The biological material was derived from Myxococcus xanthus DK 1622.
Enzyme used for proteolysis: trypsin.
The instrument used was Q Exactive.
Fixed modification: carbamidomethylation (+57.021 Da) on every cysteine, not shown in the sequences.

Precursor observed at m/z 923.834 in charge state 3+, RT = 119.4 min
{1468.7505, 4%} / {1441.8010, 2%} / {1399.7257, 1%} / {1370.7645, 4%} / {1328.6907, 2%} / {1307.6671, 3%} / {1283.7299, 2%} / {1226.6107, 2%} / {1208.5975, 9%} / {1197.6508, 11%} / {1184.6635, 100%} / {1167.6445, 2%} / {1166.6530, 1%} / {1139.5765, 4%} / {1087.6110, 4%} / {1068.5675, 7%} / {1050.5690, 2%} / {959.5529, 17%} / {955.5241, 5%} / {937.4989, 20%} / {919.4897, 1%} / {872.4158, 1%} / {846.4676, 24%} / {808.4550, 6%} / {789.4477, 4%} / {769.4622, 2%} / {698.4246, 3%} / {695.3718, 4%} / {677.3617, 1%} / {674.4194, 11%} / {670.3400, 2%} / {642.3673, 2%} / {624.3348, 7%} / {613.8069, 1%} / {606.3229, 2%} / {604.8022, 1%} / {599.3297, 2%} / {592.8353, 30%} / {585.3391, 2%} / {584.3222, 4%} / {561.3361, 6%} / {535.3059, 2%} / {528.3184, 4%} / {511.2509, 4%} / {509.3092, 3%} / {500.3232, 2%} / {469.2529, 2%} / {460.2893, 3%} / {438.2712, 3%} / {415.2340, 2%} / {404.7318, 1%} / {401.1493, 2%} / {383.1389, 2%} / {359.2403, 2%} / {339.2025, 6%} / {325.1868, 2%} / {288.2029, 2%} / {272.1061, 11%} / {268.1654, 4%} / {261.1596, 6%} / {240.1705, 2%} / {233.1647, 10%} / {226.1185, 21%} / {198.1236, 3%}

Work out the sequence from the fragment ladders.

For the precursor at m/z 923.834 in charge state 3+, the neutral mass is 2768.480 Da.

y series, reading in from the C-terminus, initial value water plus a proton (19.018):
y2 288.2029: +269.1851 = a gap that fits L/I + R (order open)
y3 359.2403: +71.0374 = A
y4 460.2893: +101.0490 = T
y5 561.3361: +101.0468 = T
y6 674.4194: +113.0833 = L/I
y7 789.4477: +115.0283 = D
y8 846.4676: +57.0199 = G
y9 959.5529: +113.0853 = L/I
y10 1087.6110: +128.0581 = Q
y11 1184.6635: +97.0525 = P
y12 1283.7299: +99.0664 = V
y13 1370.7645: +87.0346 = S
y14 1441.8010: +71.0365 = A
From the final y ion to the full peptide (MH+): 1327.69 = a stretch that the mass alone does not identify

Beginning at a proton (1.007), read the b ions from the N-terminus:
b2 261.1596: +260.1523 = a gap that fits F + L/I (order open)
b4 415.2340: +154.0744 = a gap that fits G + P (order open)
b5 528.3184: +113.0844 = L/I
b6 585.3391: +57.0207 = G
b7 698.4246: +113.0855 = L/I
b8 769.4622: +71.0376 = A
b? 955.5241: +186.0619 = a gap that fits W, or A + D, or E + G (order open)
b? 1197.6508: +242.1267 = a gap that fits E + L/I, or K + N (order open)
b? 1328.6907: +131.0399 = M
b? 1399.7257: +71.0350 = A

These steps get as far as <gap 260.1523><gap 154.0744>LGLA<gap 186.0619><gap 242.1267>MASVPQLGDLTTA<gap 269.1851>, leaving the gaps open. L = Leu or Ile.

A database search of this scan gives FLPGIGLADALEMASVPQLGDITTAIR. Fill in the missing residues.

The gap of 260.1523 is FL, calculated 260.152.
The gap of 154.0744 is PG, calculated 154.074.
The gap of 186.0619 is DA, calculated 186.064.
The gap of 242.1267 is LE, calculated 242.127.
The gap of 269.1851 is IR, calculated 269.185.
Peptide mass: 2768.478 Da (calculated).

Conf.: firm
Interpreted peaks:
198.1236: int PQ-CO
226.1185: int PQ
233.1647: a2
261.1596: b2
268.1654: int LPG
288.2029: y2
325.1868: int VPQ
339.2025: int PQL
359.2403: y3
415.2340: b4
438.2712: int VPQL
460.2893: y4
500.3232: a5
509.3092: int PGIGLA
511.2509: int PQLGD
528.3184: b5
535.3059: y10-H2O++
561.3361: y5
584.3222: y11-NH3++
585.3391: b6
592.8353: y11++
624.3348: int PQLGDI
642.3673: y12++
674.4194: y6
698.4246: b7
769.4622: b8
789.4477: y7
846.4676: y8
955.5241: b10
959.5529: y9
1087.6110: y10
1166.6530: y11-H2O
1167.6445: y11-NH3
1184.6635: y11
1197.6508: b12
1283.7299: y12
1328.6907: b13
1370.7645: y13
1399.7257: b14
1441.8010: y14
1468.7505: b15-H2O